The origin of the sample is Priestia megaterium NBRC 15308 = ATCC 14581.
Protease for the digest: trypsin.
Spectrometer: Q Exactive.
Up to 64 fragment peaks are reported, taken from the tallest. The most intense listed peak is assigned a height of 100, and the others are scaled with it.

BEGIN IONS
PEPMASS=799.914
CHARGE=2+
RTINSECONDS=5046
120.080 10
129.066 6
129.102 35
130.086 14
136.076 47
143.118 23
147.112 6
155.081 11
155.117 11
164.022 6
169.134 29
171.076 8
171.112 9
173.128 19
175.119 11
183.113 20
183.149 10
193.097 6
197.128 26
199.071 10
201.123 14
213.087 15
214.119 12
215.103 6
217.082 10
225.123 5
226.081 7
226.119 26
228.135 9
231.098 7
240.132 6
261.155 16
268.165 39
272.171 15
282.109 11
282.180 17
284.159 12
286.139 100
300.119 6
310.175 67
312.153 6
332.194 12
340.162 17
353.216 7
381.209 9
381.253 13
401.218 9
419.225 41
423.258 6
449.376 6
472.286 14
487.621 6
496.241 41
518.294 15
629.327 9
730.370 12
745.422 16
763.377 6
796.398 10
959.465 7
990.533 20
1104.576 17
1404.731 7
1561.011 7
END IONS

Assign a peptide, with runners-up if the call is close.
- (pyro)-QVVADVQMVQVGTNK (prob. 99%)

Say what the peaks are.
129.102	y1-H2O
130.086	y1-NH3
147.112	y1
183.113	a2
193.097	b2-H2O
261.155	y2
282.180	a3
286.139	VAD internal
310.175	b3
353.216	a4
381.209	b4
401.218	y4-H2O
419.225	y4
496.241	b5
518.294	y5
629.327	y6-NH3
745.422	y7

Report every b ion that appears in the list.
b3, b4 and b5.

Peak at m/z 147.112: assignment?
m/z 147.112 corresponds to y1, i.e. the last residue (K), charge 1+.

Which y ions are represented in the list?
y1, y2, y4, y5 and y7.